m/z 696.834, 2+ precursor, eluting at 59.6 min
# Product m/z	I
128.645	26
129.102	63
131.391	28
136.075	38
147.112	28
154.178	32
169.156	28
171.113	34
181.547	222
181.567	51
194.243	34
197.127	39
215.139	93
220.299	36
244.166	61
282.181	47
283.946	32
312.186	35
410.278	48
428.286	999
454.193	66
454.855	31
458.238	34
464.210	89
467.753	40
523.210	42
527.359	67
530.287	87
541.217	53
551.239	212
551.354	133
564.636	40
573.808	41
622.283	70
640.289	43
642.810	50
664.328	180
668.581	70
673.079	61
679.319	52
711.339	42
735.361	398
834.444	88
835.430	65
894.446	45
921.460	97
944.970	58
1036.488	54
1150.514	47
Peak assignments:
- a2, 215.139
- b4-H2O, 454.193
- y4, 464.210
- b5-H2O, 541.217
- y5, 551.239
- b6-H2O, 640.289
- y6, 664.328
- b7-H2O, 711.339
- y7, 735.361
- y9, 921.460
- y10, 1036.488
- y11, 1150.514
First choice: ELNDSVALSSSDR (confidence 99%)
Modifications: none; Molecular formula: C55H93N17O25; Matched intensity: 32%; Cleavages seen: 7 of 12; Protein: Nuclear pore complex protein Nup155 (Nup155, Q99P88); Protein positions: 1228-1240; Observed mass: 1391.653 Da

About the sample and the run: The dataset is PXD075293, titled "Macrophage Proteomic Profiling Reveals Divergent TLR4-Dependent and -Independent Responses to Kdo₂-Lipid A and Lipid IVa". Derived from Mus musculus. Immortalized mouse bone-marrow-derived macrophages were stimulated with hexa-acylated Kdo2-lipid A or tetra-acylated lipid IVa extracellularly, by transfection, or by Pam3CSK4 priming followed by transfection (non-canonical inflammasome stimulation), and profiled by label-free proteomics. These runs are a pilot comparing acyloxyacyl hydrolase (AOAH) knockout and wild-type macrophages under double stimulation with Kdo2-lipid A. Recorded for this sample: strain: immortalized bone-marrow-derived macrophages (iBMDM); material: cells; genotype: wild type; treatment: Pam3CSK4 priming then transfected Kdo2-lipid A (double stimulation); time: 6 h priming then 24 h transfection. The protease used was trypsin. Tandem mass spectra were obtained on LTQ Orbitrap Elite by means of HCD fragmentation.